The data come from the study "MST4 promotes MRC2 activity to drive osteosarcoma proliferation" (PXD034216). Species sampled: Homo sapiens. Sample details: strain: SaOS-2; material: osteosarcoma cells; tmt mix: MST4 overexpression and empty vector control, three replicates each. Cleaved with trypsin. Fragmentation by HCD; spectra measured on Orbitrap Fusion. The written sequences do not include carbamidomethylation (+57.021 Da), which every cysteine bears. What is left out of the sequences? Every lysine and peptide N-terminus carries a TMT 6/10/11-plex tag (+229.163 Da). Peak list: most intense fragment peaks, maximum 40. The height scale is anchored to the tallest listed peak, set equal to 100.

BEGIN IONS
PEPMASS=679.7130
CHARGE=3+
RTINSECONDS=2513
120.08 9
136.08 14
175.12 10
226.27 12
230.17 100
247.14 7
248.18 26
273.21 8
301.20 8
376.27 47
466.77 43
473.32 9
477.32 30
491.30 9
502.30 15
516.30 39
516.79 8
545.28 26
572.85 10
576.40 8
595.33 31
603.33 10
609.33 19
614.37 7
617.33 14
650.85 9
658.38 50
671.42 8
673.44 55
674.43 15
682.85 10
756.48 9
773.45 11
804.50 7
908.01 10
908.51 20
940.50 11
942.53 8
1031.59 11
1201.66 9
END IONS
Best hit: AEDKEWM(ox)PVTK
Confidence in the match: 98%
Close rivals: n/a
PTMs: oxidation on M7; Precursor mass error: -2.4 ppm; Share of listed intensity explained: 55%; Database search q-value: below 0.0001; Taxon: Homo sapiens; Precursor neutral mass: 2036.117 Da; Order taken from the database: E2-D3, K4-E5
Assignments:
* 230.17 = cleaved tag
* 273.21 = a1
* 301.20 = b1
* 376.27 = y1
* 477.32 = y2
* 516.30 = b5^2
* 545.28 = b3
* 576.40 = y3
* 609.33 = b6^2
* 658.38 = parent-CH4SO^3
* 673.44 = y4
* 682.85 = b7^2
* 756.48 = y5-CH4SO
* 1031.59 = b5